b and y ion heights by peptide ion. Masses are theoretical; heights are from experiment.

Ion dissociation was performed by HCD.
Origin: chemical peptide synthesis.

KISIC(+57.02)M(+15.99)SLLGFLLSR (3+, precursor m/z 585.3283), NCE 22
mz = 175.119 rel_int = 300 label = y1
mz = 242.186 rel_int = 200 label = b2
mz = 262.151 rel_int = 1000 label = y2
mz = 318.197 rel_int = 500 label = y5++
mz = 346.708 rel_int = 200 label = y6++
mz = 375.188 rel_int = 200 label = b6++
mz = 375.235 rel_int = 2500 label = y3
mz = 403.250 rel_int = 1600 label = y7++
mz = 418.704 rel_int = 1200 label = b7++
mz = 442.302 rel_int = 700 label = b4
mz = 475.246 rel_int = 1600 label = b8++
mz = 488.319 rel_int = 2500 label = y4
mz = 531.788 rel_int = 900 label = b9++
mz = 560.299 rel_int = 900 label = b10++
mz = 633.833 rel_int = 600 label = b11++
mz = 635.388 rel_int = 2000 label = y5
mz = 690.375 rel_int = 600 label = b12++
mz = 692.409 rel_int = 10000 label = y6
mz = 746.917 rel_int = 200 label = b13++
mz = 749.368 rel_int = 300 label = b6
mz = 805.493 rel_int = 5298 label = y7
mz = 836.400 rel_int = 1500 label = b7
mz = 949.485 rel_int = 3401 label = b8
mz = 1062.569 rel_int = 600 label = b9
mz = 1119.590 rel_int = 600 label = b10
mz = 1266.658 rel_int = 300 label = b11

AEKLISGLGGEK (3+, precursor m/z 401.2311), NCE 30
mz = 147.113 rel_int = 1801 label = y1
mz = 195.603 rel_int = 200 label = y4++
mz = 201.087 rel_int = 800 label = b2
mz = 252.145 rel_int = 500 label = y5++
mz = 276.155 rel_int = 600 label = y2
mz = 324.172 rel_int = 200 label = y7++
mz = 329.182 rel_int = 800 label = b3
mz = 333.177 rel_int = 1400 label = y3
mz = 390.198 rel_int = 10000 label = y4
mz = 442.266 rel_int = 2600 label = b4
mz = 501.303 rel_int = 500 label = y10++
mz = 503.282 rel_int = 1600 label = y5
mz = 555.350 rel_int = 500 label = b5
mz = 560.304 rel_int = 3401 label = y6
mz = 647.336 rel_int = 3999 label = y7
mz = 699.404 rel_int = 1300 label = b7
mz = 760.420 rel_int = 1000 label = y8
mz = 873.504 rel_int = 900 label = y9

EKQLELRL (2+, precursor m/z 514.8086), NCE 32
mz = 132.102 rel_int = 200 label = y1
mz = 258.145 rel_int = 600 label = b2
mz = 288.203 rel_int = 1200 label = y2
mz = 386.203 rel_int = 1400 label = b3
mz = 401.287 rel_int = 3101 label = y3
mz = 449.261 rel_int = 1000 label = b7++
mz = 450.287 rel_int = 1400 label = y7++
mz = 499.287 rel_int = 100 label = b4
mz = 530.330 rel_int = 4600 label = y4
mz = 628.330 rel_int = 200 label = b5
mz = 643.414 rel_int = 6802 label = y5
mz = 771.472 rel_int = 10000 label = y6

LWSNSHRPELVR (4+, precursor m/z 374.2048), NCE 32
mz = 175.119 rel_int = 2800 label = y1
mz = 257.161 rel_int = 300 label = y6+++
mz = 274.187 rel_int = 500 label = y2
mz = 300.171 rel_int = 200 label = b2
mz = 302.847 rel_int = 500 label = y7+++
mz = 307.187 rel_int = 600 label = y5++
mz = 331.858 rel_int = 400 label = y8+++
mz = 369.872 rel_int = 100 label = y9+++
mz = 385.238 rel_int = 1700 label = y6++
mz = 387.203 rel_int = 400 label = b3
mz = 387.271 rel_int = 1500 label = y3
mz = 398.883 rel_int = 500 label = y10+++
mz = 440.567 rel_int = 200 label = b11+++
mz = 441.222 rel_int = 100 label = b7++
mz = 453.767 rel_int = 2900 label = y7++
mz = 497.283 rel_int = 4299 label = y8++
mz = 516.314 rel_int = 600 label = y4
mz = 554.305 rel_int = 3899 label = y9++
mz = 597.821 rel_int = 10000 label = y10++
mz = 613.367 rel_int = 3999 label = y5

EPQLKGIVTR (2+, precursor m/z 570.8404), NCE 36
mz = 175.119 rel_int = 1700 label = y1
mz = 227.103 rel_int = 100 label = b2
mz = 276.167 rel_int = 700 label = y2
mz = 337.221 rel_int = 300 label = y6++
mz = 355.161 rel_int = 400 label = b3
mz = 375.235 rel_int = 1200 label = y3
mz = 393.763 rel_int = 100 label = y7++
mz = 457.793 rel_int = 300 label = y8++
mz = 488.319 rel_int = 700 label = y4
mz = 506.319 rel_int = 2500 label = y9++
mz = 545.341 rel_int = 10000 label = y5
mz = 673.436 rel_int = 6001 label = y6
mz = 786.520 rel_int = 3401 label = y7
mz = 914.578 rel_int = 1400 label = y8

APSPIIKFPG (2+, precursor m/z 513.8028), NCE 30
mz = 169.097 rel_int = 4700 label = b2
mz = 173.092 rel_int = 7300 label = y2
mz = 256.129 rel_int = 3899 label = b3
mz = 320.160 rel_int = 2000 label = y3
mz = 337.715 rel_int = 300 label = y6++
mz = 353.182 rel_int = 200 label = b4
mz = 386.242 rel_int = 10000 label = y7++
mz = 429.758 rel_int = 2100 label = y8++
mz = 448.255 rel_int = 1700 label = y4
mz = 466.266 rel_int = 400 label = b5
mz = 476.287 rel_int = 200 label = b9++
mz = 478.284 rel_int = 3501 label = y9++
mz = 561.340 rel_int = 2500 label = y5
mz = 579.350 rel_int = 500 label = b6
mz = 674.424 rel_int = 1000 label = y6
mz = 707.445 rel_int = 500 label = b7
mz = 771.476 rel_int = 3701 label = y7
mz = 854.513 rel_int = 1500 label = b8
mz = 858.508 rel_int = 2100 label = y8
mz = 955.561 rel_int = 200 label = y9

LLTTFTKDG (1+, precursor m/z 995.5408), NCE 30
mz = 227.175 rel_int = 6401 label = b2
mz = 319.161 rel_int = 10000 label = y3
mz = 328.223 rel_int = 3301 label = b3
mz = 420.209 rel_int = 8599 label = y4
mz = 429.271 rel_int = 2900 label = b4
mz = 567.277 rel_int = 6201 label = y5
mz = 576.339 rel_int = 1801 label = b5
mz = 668.325 rel_int = 4700 label = y6
mz = 769.373 rel_int = 5498 label = y7
mz = 920.509 rel_int = 7598 label = b8

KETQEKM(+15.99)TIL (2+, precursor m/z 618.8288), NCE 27
mz = 132.102 rel_int = 100 label = y1
mz = 245.186 rel_int = 600 label = y2
mz = 258.145 rel_int = 600 label = b2
mz = 346.234 rel_int = 200 label = y3
mz = 359.193 rel_int = 600 label = b3
mz = 446.216 rel_int = 300 label = b7++
mz = 487.251 rel_int = 600 label = b4
mz = 490.260 rel_int = 900 label = y8++
mz = 493.269 rel_int = 200 label = y4
mz = 496.740 rel_int = 2400 label = b8++
mz = 553.282 rel_int = 10000 label = b9++
mz = 616.294 rel_int = 1700 label = b5
mz = 621.364 rel_int = 500 label = y5
mz = 744.389 rel_int = 1200 label = b6
mz = 750.407 rel_int = 300 label = y6
mz = 878.465 rel_int = 200 label = y7
mz = 891.424 rel_int = 700 label = b7
mz = 979.513 rel_int = 1300 label = y8
mz = 992.472 rel_int = 900 label = b8
mz = 1105.556 rel_int = 200 label = b9
mz = 1108.555 rel_int = 900 label = y9

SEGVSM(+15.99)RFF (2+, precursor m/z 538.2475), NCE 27
mz = 166.086 rel_int = 700 label = y1
mz = 217.082 rel_int = 5400 label = b2
mz = 274.103 rel_int = 4299 label = b3
mz = 313.155 rel_int = 200 label = y2
mz = 352.165 rel_int = 600 label = y5++
mz = 373.172 rel_int = 900 label = b4
mz = 401.699 rel_int = 200 label = y6++
mz = 430.210 rel_int = 500 label = y7++
mz = 455.708 rel_int = 100 label = b8++
mz = 460.204 rel_int = 100 label = b5
mz = 469.256 rel_int = 700 label = y3
mz = 494.731 rel_int = 200 label = y8++
mz = 616.291 rel_int = 1000 label = y4
mz = 703.323 rel_int = 10000 label = y5
mz = 763.340 rel_int = 300 label = b7
mz = 802.392 rel_int = 1000 label = y6
mz = 859.413 rel_int = 8999 label = y7
mz = 910.409 rel_int = 300 label = b8

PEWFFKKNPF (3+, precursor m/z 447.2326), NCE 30
mz = 166.086 rel_int = 2300 label = y1
mz = 227.103 rel_int = 7002 label = b2
mz = 263.139 rel_int = 10000 label = y2
mz = 413.182 rel_int = 3401 label = b3
mz = 539.279 rel_int = 3799 label = b8++
mz = 557.298 rel_int = 2400 label = y8++
mz = 560.250 rel_int = 2100 label = b4
mz = 621.819 rel_int = 4500 label = y9++
mz = 633.372 rel_int = 1400 label = y5
mz = 780.440 rel_int = 1500 label = y6
mz = 835.414 rel_int = 1600 label = b6

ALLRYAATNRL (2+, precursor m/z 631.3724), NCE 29
mz = 185.128 rel_int = 3333 label = b2
mz = 454.314 rel_int = 2500 label = b4
mz = 503.294 rel_int = 833 label = y4
mz = 539.312 rel_int = 833 label = y9++
mz = 565.825 rel_int = 10000 label = b10++
mz = 574.331 rel_int = 2500 label = y5
mz = 645.368 rel_int = 3333 label = y6
mz = 688.414 rel_int = 1666 label = b6
mz = 759.451 rel_int = 1666 label = b7
mz = 808.431 rel_int = 5835 label = y7
mz = 860.499 rel_int = 1666 label = b8
mz = 974.542 rel_int = 1666 label = b9

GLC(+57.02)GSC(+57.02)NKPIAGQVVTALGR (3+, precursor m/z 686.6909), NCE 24
mz = 171.113 rel_int = 1200 label = b2
mz = 175.119 rel_int = 300 label = y1
mz = 232.140 rel_int = 700 label = y2
mz = 308.692 rel_int = 100 label = y6++
mz = 331.143 rel_int = 2400 label = b3
mz = 345.224 rel_int = 800 label = y3
mz = 388.165 rel_int = 400 label = b4
mz = 416.262 rel_int = 1700 label = y4
mz = 422.256 rel_int = 300 label = y8++
mz = 439.186 rel_int = 200 label = b8++
mz = 450.767 rel_int = 300 label = y9++
mz = 475.197 rel_int = 300 label = b5
mz = 486.285 rel_int = 200 label = y10++
mz = 487.713 rel_int = 300 label = b9++
mz = 517.309 rel_int = 5498 label = y5
mz = 544.255 rel_int = 500 label = b10++
mz = 579.773 rel_int = 700 label = b11++
mz = 591.354 rel_int = 1200 label = y12++
mz = 608.284 rel_int = 400 label = b12++
mz = 616.378 rel_int = 10000 label = y6
mz = 635.228 rel_int = 200 label = b6
mz = 655.401 rel_int = 500 label = y13++
mz = 672.313 rel_int = 2600 label = b13++
mz = 712.423 rel_int = 600 label = y14++
mz = 715.446 rel_int = 4800 label = y7
mz = 721.848 rel_int = 2400 label = b14++
mz = 749.271 rel_int = 200 label = b7
mz = 771.382 rel_int = 700 label = b15++
mz = 792.438 rel_int = 1600 label = y15++
mz = 821.906 rel_int = 300 label = b16++
mz = 835.954 rel_int = 1600 label = y16++
mz = 843.505 rel_int = 1100 label = y8
mz = 857.424 rel_int = 100 label = b17++
mz = 864.465 rel_int = 6299 label = y17++
mz = 877.365 rel_int = 600 label = b8
mz = 900.526 rel_int = 2300 label = y9
mz = 913.966 rel_int = 100 label = b18++
mz = 944.480 rel_int = 3000 label = y18++
mz = 971.563 rel_int = 1400 label = y10
mz = 1084.647 rel_int = 100 label = y11
mz = 1087.502 rel_int = 800 label = b10
mz = 1158.539 rel_int = 700 label = b11
mz = 1181.700 rel_int = 900 label = y12
mz = 1215.561 rel_int = 600 label = b12
mz = 1343.620 rel_int = 200 label = b13

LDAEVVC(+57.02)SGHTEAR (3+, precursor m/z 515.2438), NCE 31
mz = 175.119 rel_int = 800 label = y1
mz = 229.118 rel_int = 7300 label = b2
mz = 246.156 rel_int = 2400 label = y2
mz = 300.155 rel_int = 4199 label = b3
mz = 307.156 rel_int = 300 label = y5++
mz = 335.667 rel_int = 300 label = y6++
mz = 375.199 rel_int = 600 label = y3
mz = 379.183 rel_int = 800 label = y7++
mz = 429.198 rel_int = 600 label = b4
mz = 459.198 rel_int = 5298 label = y8++
mz = 476.246 rel_int = 1600 label = y4
mz = 508.733 rel_int = 6099 label = y9++
mz = 528.266 rel_int = 100 label = b5
mz = 558.267 rel_int = 3899 label = y10++
mz = 613.305 rel_int = 1400 label = y5
mz = 622.788 rel_int = 1600 label = y11++
mz = 649.788 rel_int = 100 label = b12++
mz = 658.307 rel_int = 3000 label = y12++
mz = 670.327 rel_int = 2800 label = y6
mz = 715.820 rel_int = 2100 label = y13++
mz = 757.359 rel_int = 6299 label = y7
mz = 917.389 rel_int = 10000 label = y8
mz = 1016.458 rel_int = 5200 label = y9
mz = 1115.526 rel_int = 1200 label = y10

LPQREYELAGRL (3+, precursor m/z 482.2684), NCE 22
mz = 211.144 rel_int = 476 label = b2
mz = 265.176 rel_int = 635 label = y5++
mz = 312.677 rel_int = 159 label = b5++
mz = 345.224 rel_int = 1111 label = y3
mz = 394.208 rel_int = 794 label = b6++
mz = 416.262 rel_int = 2700 label = y4
mz = 458.730 rel_int = 3810 label = b7++
mz = 515.272 rel_int = 1111 label = b8++
mz = 529.346 rel_int = 2223 label = y5
mz = 550.790 rel_int = 318 label = b9++
mz = 553.801 rel_int = 318 label = y9++
mz = 617.831 rel_int = 3969 label = y10++
mz = 624.346 rel_int = 159 label = b5
mz = 657.352 rel_int = 318 label = b11++
mz = 658.388 rel_int = 1270 label = y6
mz = 666.357 rel_int = 10000 label = y11++
mz = 787.410 rel_int = 159 label = b6
mz = 916.452 rel_int = 635 label = b7